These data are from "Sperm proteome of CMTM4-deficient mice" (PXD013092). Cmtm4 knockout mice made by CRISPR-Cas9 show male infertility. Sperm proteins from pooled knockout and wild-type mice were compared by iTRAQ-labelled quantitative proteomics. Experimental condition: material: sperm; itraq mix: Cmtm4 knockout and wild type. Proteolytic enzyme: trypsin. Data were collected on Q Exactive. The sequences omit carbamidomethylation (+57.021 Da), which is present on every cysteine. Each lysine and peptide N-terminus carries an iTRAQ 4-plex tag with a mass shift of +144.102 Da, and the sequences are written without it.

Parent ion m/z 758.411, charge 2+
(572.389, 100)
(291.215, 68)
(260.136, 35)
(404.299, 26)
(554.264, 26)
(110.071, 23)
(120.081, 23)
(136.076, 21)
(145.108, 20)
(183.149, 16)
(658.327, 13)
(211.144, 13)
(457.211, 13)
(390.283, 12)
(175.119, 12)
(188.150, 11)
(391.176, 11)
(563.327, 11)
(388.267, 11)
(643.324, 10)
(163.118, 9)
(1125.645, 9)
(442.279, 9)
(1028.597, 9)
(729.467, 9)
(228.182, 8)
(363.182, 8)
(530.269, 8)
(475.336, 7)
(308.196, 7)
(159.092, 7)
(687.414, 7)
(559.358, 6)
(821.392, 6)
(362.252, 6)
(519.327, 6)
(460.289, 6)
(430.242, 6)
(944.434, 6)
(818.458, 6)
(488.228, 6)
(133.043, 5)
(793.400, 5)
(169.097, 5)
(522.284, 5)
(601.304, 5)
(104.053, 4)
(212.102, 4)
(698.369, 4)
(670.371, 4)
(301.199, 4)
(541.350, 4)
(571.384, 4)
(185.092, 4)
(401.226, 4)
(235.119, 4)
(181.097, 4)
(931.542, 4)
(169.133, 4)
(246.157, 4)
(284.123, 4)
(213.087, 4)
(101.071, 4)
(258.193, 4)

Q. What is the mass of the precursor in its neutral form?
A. 1514.807 Da [(m/z − 1.00728) × 2].

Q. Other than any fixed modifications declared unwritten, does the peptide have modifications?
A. Negative.

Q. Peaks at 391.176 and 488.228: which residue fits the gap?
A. The residue matching the gap of 97.052 is proline (P), residue mass 97.053.

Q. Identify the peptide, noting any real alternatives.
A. DMPPLMDPALK
Estimated probability: 0.99

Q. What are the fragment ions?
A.
  572.389 y4+
  291.215 y1+
  260.136 b1+
  404.299 y2+
  554.264 internal-PPLMD
  145.108 intact tag
  183.149 internal-PL-CO
  211.144 internal-PL
  457.211 internal-PLMD
  391.176 b2+
  563.327 y9++
  1125.645 y9+
  1028.597 y8+
  363.182 a2+
  475.336 y3+
  308.196 internal-PPL
  687.414 y5+
  944.434 b7+
  818.458 y6+
  488.228 b3+
  169.097 internal-PA
  104.053 imm. M
  698.369 b5+
  670.371 a5+
  185.092 internal-DP-CO
  931.542 y7+
  284.123 internal-DPA
  213.087 internal-DP

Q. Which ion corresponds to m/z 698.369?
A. m/z 698.369, ion b5+, the first 5 residues (DMPPL), charge 1+.

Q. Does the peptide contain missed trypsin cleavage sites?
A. Missed sites: 0.